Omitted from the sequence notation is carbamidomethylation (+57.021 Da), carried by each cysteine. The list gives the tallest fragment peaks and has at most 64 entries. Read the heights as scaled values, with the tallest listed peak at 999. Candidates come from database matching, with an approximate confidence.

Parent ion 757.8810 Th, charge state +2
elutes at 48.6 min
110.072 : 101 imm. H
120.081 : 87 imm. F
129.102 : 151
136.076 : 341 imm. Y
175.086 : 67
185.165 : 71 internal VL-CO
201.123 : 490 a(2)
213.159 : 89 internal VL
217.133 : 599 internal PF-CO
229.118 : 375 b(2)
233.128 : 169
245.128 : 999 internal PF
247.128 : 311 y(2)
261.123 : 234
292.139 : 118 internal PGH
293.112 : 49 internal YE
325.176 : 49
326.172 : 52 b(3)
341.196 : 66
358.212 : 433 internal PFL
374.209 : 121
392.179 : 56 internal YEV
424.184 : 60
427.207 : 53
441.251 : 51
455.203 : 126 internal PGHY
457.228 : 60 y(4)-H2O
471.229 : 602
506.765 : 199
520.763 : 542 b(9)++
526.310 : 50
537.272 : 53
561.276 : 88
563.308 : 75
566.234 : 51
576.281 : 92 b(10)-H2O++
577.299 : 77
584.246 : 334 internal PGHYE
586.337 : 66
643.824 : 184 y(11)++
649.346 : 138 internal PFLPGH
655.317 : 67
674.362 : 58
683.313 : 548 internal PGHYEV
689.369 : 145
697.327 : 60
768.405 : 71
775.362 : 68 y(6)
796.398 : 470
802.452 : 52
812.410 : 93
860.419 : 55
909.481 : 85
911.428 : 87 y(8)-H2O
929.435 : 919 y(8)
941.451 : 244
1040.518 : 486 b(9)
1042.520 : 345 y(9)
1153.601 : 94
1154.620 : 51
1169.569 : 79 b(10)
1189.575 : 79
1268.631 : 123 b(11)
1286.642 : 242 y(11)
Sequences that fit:
* VEPFLPGHYEVLD [0.99]
Share of listed intensity explained: 69%
Backbone bonds with an ion: 8 of 12
Protein's organism: Homo sapiens
Precursor neutral mass: 1513.747 Da
Order not shown by the fragments: V1-E2, P6-G7, H8-Y9, L12-D13

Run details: Species of origin: Homo sapiens. Precursor fragmentation: HCD.